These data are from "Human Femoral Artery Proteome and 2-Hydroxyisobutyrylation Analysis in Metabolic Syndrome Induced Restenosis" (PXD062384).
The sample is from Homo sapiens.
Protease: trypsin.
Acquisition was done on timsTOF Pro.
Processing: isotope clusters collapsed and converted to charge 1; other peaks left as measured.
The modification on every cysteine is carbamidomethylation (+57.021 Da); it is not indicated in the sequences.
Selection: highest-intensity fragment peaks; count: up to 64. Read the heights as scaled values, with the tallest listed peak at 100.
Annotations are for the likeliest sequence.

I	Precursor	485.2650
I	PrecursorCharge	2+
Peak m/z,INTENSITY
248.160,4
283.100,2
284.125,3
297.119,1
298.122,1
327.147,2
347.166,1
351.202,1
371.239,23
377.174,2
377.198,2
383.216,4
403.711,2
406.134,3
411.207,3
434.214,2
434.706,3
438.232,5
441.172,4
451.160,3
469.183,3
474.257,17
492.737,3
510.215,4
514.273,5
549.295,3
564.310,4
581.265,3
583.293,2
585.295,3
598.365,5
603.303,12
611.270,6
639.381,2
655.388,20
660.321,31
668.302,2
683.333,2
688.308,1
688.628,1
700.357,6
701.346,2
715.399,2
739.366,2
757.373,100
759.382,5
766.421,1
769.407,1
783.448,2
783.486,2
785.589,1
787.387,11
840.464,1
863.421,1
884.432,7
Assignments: 248.160 is y2 +TK | 377.198 is y3 +E | 474.257 is y4 +P | 603.303 is y5 +E | 660.321 is y6 +G | 757.373 is y7 +P | 585.295 is y5-H2O | 739.366 is y7-H2O | 284.125 is internal PGE | 611.270 is internal PGEPET
Ranking:
* LVPGEPETK, probability 99%
PTMs: none; Formula: C43H72N10O15; Theoretical neutral mass: 968.5179 Da; Mass error: -2.5 ppm; Intensity explained: 52%; Bonds covered: 6 of 8; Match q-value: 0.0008; Neutral mass: 968.515 Da